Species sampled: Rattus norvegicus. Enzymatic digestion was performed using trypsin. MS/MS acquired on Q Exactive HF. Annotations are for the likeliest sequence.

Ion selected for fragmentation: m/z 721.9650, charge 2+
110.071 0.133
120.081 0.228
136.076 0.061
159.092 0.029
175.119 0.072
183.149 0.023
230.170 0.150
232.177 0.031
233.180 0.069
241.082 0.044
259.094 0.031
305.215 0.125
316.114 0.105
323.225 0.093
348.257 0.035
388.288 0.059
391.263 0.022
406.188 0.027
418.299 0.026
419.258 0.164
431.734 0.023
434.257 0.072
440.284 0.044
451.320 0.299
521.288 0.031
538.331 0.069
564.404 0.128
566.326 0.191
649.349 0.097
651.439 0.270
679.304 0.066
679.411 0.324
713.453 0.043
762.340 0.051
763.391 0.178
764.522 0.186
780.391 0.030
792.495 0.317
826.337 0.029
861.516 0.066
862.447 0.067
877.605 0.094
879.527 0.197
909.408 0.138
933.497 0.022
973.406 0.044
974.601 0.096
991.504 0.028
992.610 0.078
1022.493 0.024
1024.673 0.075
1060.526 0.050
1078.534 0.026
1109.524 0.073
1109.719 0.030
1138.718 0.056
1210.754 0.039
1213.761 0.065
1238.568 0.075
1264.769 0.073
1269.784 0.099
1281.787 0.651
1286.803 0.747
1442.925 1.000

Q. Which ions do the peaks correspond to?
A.
1442.925 → p+
679.411 → b3+
792.495 → b4+
451.320 → y1+
651.439 → y3+
120.081 → imm(F)
879.527 → b5+
566.326 → b2+
764.522 → y4+
419.258 → b1+
564.404 → y2+
305.215 → intact tag
974.601 → b6-H2O+
877.605 → y5+
992.610 → b6+
1024.673 → y6+
538.331 → a2+
861.516 → b5-H2O+
713.453 → p-NH3++
391.263 → a1+

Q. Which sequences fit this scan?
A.
1. (+304.21)-NFLLSLK(+304.21) (confident, 99%)

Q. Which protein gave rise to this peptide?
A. Kinectin 1 (Ktn1, A0A8I6A4W2), residues 288 to 294.

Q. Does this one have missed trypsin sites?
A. Count: 0.

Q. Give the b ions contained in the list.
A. b1, b2, b3, b4, b5 and b6.